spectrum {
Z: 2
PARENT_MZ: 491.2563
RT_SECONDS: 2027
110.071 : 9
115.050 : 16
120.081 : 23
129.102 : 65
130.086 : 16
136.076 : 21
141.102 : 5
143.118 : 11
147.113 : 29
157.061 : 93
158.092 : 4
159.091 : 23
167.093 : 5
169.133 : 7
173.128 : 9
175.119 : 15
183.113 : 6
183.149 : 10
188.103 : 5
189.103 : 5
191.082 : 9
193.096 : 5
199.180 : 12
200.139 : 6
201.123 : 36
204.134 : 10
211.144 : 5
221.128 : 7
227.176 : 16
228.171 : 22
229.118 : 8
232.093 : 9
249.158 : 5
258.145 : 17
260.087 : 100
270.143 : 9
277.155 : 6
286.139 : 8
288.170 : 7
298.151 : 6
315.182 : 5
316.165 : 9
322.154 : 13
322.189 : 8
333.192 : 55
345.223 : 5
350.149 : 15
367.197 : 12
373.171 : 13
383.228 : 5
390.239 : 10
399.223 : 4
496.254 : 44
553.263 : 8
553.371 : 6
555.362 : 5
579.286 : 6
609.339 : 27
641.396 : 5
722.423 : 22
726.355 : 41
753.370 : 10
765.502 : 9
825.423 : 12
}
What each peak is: y1 at 147.11, y2 at 333.19, y3 at 496.25, y4 at 609.34, y5 at 722.42, b2 at 260.09, b3 at 373.17, y1-H2O at 129.10, y1-NH3 at 130.09, y2-H2O at 315.18, y2-NH3 at 316.17, a2 at 232.09, internal IIY at 390.24, imm(Y) at 136.08, imm(W) at 159.09
Ranking:
1) [+57.0215]-SDIIYWK - 55%
2) SD[+57.0215]IIYWK - 20%
Observed mass: 980.498 Da

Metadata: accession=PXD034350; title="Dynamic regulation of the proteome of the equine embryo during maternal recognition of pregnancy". Organism of origin: Equus caballus. Sample conditions: material: embryo (conceptus). Digestion protease: trypsin. MS instrument: Q Exactive HF | fragmentation: HCD.